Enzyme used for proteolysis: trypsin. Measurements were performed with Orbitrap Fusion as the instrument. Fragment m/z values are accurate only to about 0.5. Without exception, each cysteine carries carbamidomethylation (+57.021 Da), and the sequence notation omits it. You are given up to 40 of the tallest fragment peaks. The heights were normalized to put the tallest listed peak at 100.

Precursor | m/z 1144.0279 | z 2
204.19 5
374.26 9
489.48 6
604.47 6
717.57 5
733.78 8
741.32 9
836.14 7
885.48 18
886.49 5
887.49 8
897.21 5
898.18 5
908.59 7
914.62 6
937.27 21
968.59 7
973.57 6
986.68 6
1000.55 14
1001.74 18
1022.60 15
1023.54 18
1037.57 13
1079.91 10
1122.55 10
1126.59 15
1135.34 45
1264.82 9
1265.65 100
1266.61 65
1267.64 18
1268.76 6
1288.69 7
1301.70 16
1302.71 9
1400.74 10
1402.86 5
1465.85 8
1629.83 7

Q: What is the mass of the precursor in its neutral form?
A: 2286.041 Da, obtained as 2 × (m/z − 1.00728).

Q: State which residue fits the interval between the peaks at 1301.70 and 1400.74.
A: Subtraction gives 99.04, which matches the residue mass of valine (V) (99.07).

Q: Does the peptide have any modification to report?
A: No, none.

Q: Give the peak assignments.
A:
y_3+ 374.26
y_4+ 489.48
y_5+ 604.47
y_8+ 885.48
y_9+ 1000.55
y_11+ 1301.70
y_12+ 1400.74
y_15+ 1629.83
y_17++ 908.59
y_18++ 937.27
y_19++ 1001.74
b_10+ 887.49
b_11+ 986.68
b_14+ 1402.86
b_11-H2O+ 968.59
b_8-H2O+ or y_6+ 741.32
precursor-H2O++ 1135.34
y_8+ M+1 886.49
y_11+ M+1 1302.71

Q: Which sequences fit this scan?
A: LTAEGGETGAVWDDGSHDDVKK
Assignment confidence: 0.99

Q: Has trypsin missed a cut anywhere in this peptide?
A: No cut occurred after K21, so the count is 1.

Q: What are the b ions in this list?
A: b10, b11 and b14.

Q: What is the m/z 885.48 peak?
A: The peak at m/z 885.48 is y_8+: the last 8 residues (GSHDDVKK), charge 1+.

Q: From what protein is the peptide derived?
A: Jacalin-related lectin 34 (JAL34, O04310), residues 409 to 430.